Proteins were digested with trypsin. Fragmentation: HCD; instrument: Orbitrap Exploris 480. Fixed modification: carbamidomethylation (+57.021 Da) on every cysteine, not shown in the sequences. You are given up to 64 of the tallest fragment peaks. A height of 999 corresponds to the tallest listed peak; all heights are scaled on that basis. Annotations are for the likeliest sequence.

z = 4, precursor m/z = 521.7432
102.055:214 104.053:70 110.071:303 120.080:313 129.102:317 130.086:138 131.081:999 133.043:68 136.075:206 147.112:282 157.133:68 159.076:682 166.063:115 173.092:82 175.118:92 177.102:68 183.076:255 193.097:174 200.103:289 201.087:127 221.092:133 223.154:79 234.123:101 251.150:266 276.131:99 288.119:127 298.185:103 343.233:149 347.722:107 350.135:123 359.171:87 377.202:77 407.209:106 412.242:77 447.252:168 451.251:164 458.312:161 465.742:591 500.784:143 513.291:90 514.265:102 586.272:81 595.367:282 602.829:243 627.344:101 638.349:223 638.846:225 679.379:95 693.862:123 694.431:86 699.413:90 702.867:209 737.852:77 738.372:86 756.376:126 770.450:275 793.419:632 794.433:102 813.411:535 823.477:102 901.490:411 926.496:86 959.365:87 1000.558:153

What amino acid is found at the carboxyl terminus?
K (lysine).

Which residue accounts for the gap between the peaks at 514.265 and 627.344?
The residue matching the gap of 113.079 is leucine or isoleucine (L/I), residue mass 113.084.

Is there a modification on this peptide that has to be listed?
Negative.

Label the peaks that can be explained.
{"y1 +K": 147.112, "y3 +TE": 377.202, "y4 +H": 514.265, "y5 +L": 627.344, "y7 +GE": 813.411, "y7^2": 407.209, "y8 +I": 926.496, "y13^2": 737.852, "b2 +AQ": 200.103, "y1-18": 129.102, "y1-17": 130.086, "y6-18": 738.372, "b2-17": 183.076, "immonium E": 102.055, "immonium H": 110.071, "immonium F": 120.080, "immonium C(cam)": 133.043}

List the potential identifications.
AQEGSHPFCGSIGELHTEK
ID confidence: almost certain
Likely co-fragmented peptide: SAEAGFVMANNKPVK, 3+, precursor 521.60. Ions: b2 159.076, b3 288.119, y3 343.233, y6 699.413, y7 770.450, y8 901.490, y9 1000.558